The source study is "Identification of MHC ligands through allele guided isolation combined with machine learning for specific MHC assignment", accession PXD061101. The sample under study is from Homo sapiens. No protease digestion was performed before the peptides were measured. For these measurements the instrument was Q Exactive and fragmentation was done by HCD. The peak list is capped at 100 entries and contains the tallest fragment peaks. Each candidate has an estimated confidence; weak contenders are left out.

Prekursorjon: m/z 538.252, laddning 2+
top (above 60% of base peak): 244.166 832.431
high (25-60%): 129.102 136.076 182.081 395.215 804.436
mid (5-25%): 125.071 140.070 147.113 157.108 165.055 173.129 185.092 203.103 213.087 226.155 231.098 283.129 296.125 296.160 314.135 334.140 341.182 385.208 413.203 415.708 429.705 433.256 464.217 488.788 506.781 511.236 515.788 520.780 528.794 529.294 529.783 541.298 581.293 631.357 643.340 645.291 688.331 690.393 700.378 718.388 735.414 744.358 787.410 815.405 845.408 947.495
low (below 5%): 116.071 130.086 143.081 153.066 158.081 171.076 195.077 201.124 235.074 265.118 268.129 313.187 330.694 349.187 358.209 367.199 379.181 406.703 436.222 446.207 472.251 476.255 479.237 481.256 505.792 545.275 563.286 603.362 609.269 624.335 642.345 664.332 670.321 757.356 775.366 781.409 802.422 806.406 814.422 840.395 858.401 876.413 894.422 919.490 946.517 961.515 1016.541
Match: ETTVKM(ox)STY (0.99)
Formula: C45H74N10O18S; Calculated mass: 1074.4903 Da; Matched intensity: 23%; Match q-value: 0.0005; Taxon: Homo sapiens
Assigned peaks: Imm-Y at 136.076, y_1 at 182.081, a_2 at 203.103, b_2-H2O at 213.087, b_2 at 231.098, y_2-H2O at 265.118, y_2 at 283.129, b_3-H2O at 314.135, b_4-H2O at 413.203, int(KM(ox)ST) at 464.217, int(TVKM(ox)) at 476.255, b_5-H2O at 541.298, y_5-CH4SO at 581.293, b_6-CH4SO at 642.345, y_5 at 645.291, b_6-H2O at 688.331, y_6 at 744.358, b_7-H2O at 775.366, y_7-CH4SO at 781.409, y_7 at 845.408, b_8-H2O at 876.413, b_8 at 894.422